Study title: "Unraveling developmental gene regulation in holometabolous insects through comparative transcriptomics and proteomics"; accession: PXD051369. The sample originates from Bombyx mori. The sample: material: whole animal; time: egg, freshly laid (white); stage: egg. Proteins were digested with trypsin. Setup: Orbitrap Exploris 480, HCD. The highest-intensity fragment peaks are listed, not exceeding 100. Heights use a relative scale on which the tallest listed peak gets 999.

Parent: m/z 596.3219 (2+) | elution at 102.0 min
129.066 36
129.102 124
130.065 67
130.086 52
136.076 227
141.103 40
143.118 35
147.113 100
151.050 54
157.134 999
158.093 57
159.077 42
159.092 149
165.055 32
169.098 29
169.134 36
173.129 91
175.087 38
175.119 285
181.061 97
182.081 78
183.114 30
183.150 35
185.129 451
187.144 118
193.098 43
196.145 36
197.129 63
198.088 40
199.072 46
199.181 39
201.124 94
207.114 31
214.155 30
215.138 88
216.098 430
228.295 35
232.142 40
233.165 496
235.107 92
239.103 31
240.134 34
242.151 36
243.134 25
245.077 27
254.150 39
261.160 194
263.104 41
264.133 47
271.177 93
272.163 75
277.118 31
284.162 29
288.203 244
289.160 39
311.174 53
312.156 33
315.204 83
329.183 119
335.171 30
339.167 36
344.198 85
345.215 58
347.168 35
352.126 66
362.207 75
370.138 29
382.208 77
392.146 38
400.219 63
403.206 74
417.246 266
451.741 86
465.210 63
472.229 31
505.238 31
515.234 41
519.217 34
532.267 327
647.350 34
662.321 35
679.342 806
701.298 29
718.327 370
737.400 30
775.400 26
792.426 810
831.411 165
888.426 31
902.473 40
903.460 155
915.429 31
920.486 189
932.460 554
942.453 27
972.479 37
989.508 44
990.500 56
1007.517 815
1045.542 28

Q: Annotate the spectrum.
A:
175.119: y1 +R
288.203: y2 +L
417.246: y3 +E
679.342: y5 +FD
792.426: y6 +L
920.486: y7 +Q
1007.517: y8 +S
185.129: b2 +AL
272.163: b3 +S
400.219: b4 +Q
775.400: b7 +LFD
158.093: y1-NH3
271.177: y2-NH3
662.321: y5-NH3
902.473: y7-H2O
903.460: y7-NH3
451.741: y7-H2O(2+)
989.508: y8-H2O
990.500: y8-NH3
254.150: b3-H2O
382.208: b4-H2O
157.134: a2
173.129: LS-CO internal
183.114: LS-H2O internal
198.088: SQ-H2O internal
201.124: LS internal
214.155: QL-CO internal
215.138: EL-CO internal
216.098: SQ internal
235.107: FD-CO internal
242.151: QL internal
243.134: EL internal
245.077: DE internal
263.104: FD internal
311.174: LSQ-H2O internal
329.183: LSQ internal
392.146: FDE internal

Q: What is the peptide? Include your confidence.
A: ALSQLFDELR
Probability: 99%
Could also be: none
Apparently also in the isolation window: FITLWENNR (2+, m/z 596.81): b2 261.160, y2 289.160, b3 362.207, y3 403.206, y5 718.327, y6 831.411, y7 932.460, y8 1045.542